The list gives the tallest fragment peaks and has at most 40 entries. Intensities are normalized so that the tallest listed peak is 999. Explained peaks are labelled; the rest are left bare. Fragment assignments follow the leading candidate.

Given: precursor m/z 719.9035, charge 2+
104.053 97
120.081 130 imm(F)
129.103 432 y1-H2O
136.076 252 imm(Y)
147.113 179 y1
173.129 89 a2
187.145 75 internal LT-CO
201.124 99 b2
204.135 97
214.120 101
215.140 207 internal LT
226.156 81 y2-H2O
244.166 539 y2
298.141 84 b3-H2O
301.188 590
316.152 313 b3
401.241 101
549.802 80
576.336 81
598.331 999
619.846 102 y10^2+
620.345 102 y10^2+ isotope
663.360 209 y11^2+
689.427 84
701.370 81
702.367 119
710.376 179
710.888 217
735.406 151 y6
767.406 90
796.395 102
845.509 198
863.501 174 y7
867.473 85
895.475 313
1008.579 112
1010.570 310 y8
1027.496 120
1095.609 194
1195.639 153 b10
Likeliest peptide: ISDIFKYNLTPK
Probability correct: 0.99
PTMs: none
Theoretical neutral mass: 1437.7868 Da
Precursor mass error: +3.9 ppm
Explained intensity: 48%
Protein match: Selenocysteine-specific elongation factor (selB, Q6LXL4)
Protein positions: 285-296
Stretches of unproven order: Y7-T10

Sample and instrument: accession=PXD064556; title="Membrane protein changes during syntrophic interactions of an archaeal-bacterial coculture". Species in the dataset: Nitratidesulfovibrio vulgaris str. Hildenborough and Methanococcus maripaludis S2. Sample details: treatment: monoculture; material: whole cells; medium: CCMA medium, anaerobic, 37 °C; time: stationary phase. Digestion of the proteins employed trypsin. Tandem mass spectra were obtained on Orbitrap Exploris 480 by means of HCD fragmentation.